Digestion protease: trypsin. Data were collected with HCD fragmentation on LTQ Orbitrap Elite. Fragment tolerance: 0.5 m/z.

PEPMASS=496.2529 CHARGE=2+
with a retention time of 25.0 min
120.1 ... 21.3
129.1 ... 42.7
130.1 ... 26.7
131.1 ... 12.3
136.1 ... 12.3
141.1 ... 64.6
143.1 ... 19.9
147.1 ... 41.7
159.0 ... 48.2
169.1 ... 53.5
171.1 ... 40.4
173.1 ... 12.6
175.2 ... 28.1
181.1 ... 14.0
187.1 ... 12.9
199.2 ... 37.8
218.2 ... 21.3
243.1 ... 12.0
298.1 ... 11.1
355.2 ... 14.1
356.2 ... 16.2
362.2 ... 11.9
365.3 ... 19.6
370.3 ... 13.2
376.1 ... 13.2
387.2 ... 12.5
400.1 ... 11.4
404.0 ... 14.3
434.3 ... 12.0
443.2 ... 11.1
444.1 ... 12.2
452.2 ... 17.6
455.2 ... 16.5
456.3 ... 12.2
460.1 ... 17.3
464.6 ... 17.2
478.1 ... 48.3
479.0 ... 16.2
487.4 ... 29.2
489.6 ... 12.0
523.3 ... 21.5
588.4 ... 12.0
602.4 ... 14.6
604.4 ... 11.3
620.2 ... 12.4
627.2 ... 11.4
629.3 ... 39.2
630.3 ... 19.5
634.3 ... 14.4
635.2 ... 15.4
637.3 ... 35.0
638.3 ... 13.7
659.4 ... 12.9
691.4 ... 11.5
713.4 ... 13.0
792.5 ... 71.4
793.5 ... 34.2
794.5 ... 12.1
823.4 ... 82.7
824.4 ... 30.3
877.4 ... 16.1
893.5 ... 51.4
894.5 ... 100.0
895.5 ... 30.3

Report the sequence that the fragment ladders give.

Precursor m/z = 496.2529, charge = 2+, neutral mass = 990.491 Da.

y ladder as read from the C-terminus, with water plus a proton (19.018) as the base:
y1 147.1: +128.1 = K/Q
y2 218.2: +71.1 = A
y3 365.3: +147.1 = F
y4 452.2: +86.9 = S
y5 523.3: +71.1 = A
y6 637.3: +114.0 = N
y7 823.4: +186.1 = W
y8 894.5: +71.1 = A
Taking the last y ion from MH+ leaves 97.0 = P

Take a proton (1.007) as the start and read the b series from the N-terminus:
b2 169.1: +168.1 = possibly A + P
b3 355.2: +186.1 = W

The peptide PAWNASFAK is the match, with a theoretical mass of 990.492 Da. The masses do not tell K from Q, so that choice is not read from the ladders.

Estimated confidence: confident, 99%
Assigned peaks: immonium F (120.1), y1-H2O (129.1), a2 (141.1), y1 (147.1), immonium W (159.0), b2 (169.1), y2 (218.2), b3 (355.2), y3 (365.3), y4-H2O (434.3), y4 (452.2), p-H2O(2+) (487.4), y5 (523.3), y6 (637.3), y6 M+1 (638.3), y7 (823.4), y7 M+1 (824.4), y8-NH3 (877.4), y8 (894.5), y8 M+1 (895.5)